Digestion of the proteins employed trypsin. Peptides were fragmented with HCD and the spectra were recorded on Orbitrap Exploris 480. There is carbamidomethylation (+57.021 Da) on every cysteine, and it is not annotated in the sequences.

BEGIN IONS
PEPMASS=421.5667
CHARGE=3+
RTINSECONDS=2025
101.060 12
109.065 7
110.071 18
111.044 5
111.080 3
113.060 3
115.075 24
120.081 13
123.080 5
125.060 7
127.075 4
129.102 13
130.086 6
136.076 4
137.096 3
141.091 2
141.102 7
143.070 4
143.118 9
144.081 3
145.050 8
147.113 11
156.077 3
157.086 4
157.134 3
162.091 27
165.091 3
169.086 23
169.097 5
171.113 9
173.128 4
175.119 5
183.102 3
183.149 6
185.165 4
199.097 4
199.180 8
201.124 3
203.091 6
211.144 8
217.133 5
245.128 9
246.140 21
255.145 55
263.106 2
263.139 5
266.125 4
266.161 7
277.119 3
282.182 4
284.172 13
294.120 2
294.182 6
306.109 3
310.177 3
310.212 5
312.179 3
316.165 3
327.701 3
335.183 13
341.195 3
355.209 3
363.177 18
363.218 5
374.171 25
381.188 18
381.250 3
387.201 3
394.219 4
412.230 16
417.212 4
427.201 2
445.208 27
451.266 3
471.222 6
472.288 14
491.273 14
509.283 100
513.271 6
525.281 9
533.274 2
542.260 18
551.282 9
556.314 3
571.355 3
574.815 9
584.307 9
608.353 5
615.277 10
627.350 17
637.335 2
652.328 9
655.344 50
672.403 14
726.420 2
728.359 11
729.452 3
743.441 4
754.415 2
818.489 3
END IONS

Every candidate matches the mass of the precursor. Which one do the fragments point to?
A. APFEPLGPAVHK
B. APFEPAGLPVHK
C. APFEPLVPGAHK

Answer: C, APFEPLVPGAHK.

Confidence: high
Peak identities:
immonium H 110.07
immonium F 120.08
y1-H2O 129.10
y1-NH3 130.09
a2 141.10
y1 147.11
b2 169.10
y5^2+ 255.15
int. GAH 266.13
y2-H2O 266.16
y2 284.17
int. PLV 310.21
b3 316.17
y3 355.21
int. PGAH 363.18
int. PFE 374.17
y4-H2O 394.22
y4 412.23
a4 417.21
b4-H2O 427.20
b4 445.21
int. PFEP 471.22
y5 509.28
b5 542.26
int. PFEPL 584.31
y6 608.35
a6 627.35
b6-H2O 637.34
b6 655.34
a7 726.42
b7 754.42
y8 818.49